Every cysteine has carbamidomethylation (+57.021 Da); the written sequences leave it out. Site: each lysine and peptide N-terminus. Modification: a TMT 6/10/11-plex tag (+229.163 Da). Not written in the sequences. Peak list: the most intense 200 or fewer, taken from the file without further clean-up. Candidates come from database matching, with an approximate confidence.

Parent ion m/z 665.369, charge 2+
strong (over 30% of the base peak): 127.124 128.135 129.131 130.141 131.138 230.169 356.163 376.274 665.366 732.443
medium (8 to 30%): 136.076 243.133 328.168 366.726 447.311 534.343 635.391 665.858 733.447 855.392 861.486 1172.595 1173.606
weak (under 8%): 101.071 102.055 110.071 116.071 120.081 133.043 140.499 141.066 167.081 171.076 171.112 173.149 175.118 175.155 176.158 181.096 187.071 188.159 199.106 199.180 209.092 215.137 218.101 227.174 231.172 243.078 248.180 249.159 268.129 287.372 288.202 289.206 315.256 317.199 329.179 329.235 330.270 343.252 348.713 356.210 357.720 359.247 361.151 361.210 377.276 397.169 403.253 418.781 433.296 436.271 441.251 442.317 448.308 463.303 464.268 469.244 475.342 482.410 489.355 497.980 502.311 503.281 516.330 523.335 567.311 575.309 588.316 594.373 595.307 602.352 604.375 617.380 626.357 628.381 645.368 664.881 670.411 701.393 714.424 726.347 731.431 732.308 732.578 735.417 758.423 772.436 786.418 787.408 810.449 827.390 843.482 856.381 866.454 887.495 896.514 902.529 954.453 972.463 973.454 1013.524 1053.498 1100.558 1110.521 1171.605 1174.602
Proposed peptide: SFMMEVK (very high)
Formula: C54[13C]8H102N10[15N]2O15S2
Calculated mass: 1328.7238 Da
Intensity explained: 53%
Bond coverage: 6 of 6
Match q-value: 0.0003
Observed mass: 1328.723 Da
Order taken from the database: none
Peak assignments: 102.055 Imm-E; 120.081 Imm-F; 127.124 tag reporter; 128.135 tag reporter; 129.131 tag reporter; 130.141 tag reporter; 131.138 tag reporter; 230.169 whole tag; 231.172 whole tag M+1; 289.206 a1; 317.199 b1; 359.247 y1-17; 376.274 y1; 377.276 y1 M+1; 436.271 a2; 464.268 b2; 475.342 y2; 567.311 a3; 595.307 b3; 604.375 y3; 665.366 precursor^2; 726.347 b4; 735.417 y4; 827.390 a5; 855.392 b5; 866.454 y5; 954.453 b6; 1013.524 y6

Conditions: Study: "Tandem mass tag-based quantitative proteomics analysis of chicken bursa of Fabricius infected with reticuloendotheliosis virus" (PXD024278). Species sampled: Gallus gallus. Experimental condition: strain: specific-pathogen-free chicken; material: bursa of Fabricius; fraction: 8. Enzyme: trypsin. Instrument: Q Exactive Plus; fragmentation: HCD.